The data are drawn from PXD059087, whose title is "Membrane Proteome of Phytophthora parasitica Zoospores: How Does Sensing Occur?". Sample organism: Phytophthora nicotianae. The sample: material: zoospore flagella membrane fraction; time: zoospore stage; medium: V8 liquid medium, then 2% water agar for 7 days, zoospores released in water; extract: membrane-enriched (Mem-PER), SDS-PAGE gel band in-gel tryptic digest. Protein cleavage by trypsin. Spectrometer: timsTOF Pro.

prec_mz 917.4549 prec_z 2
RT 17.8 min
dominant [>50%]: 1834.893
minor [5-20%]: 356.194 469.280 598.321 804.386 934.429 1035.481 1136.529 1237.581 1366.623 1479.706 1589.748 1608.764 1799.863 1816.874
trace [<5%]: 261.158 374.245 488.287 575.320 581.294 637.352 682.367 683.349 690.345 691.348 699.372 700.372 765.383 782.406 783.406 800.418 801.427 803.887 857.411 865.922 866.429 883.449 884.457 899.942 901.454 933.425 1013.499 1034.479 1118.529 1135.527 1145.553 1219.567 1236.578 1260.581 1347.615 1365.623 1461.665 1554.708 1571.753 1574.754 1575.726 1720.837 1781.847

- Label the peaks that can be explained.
  y2 (261.16) | y3 (374.25) | y4 (488.29) | y5 (575.32) | y6 (690.35) | y7 (804.39) | y8 (933.43) | y9 (1034.48) | y10 (1135.53) | y11 (1236.58) | y12 (1365.62) | y14²⁺ (803.89) | b3 (356.19) | b4 (469.28) | b5 (598.32) | b6 (699.37) | b7 (800.42) | y11-NH3 (1219.57) | y12-H2O (1347.62) | y13-NH3 (1461.67) | y14-NH3 (1589.75) | b5-NH3 (581.29) | b7-H2O (782.41) | b8-H2O (883.45)

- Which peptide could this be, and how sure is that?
    NLQIETTTENDSNINK (almost certain, 99%)

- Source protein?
  Cytochrome c oxidase subunit 3 (AM587_10002281, A0A0W8CRM2), residues 11 to 26 (shared; other genes: 1).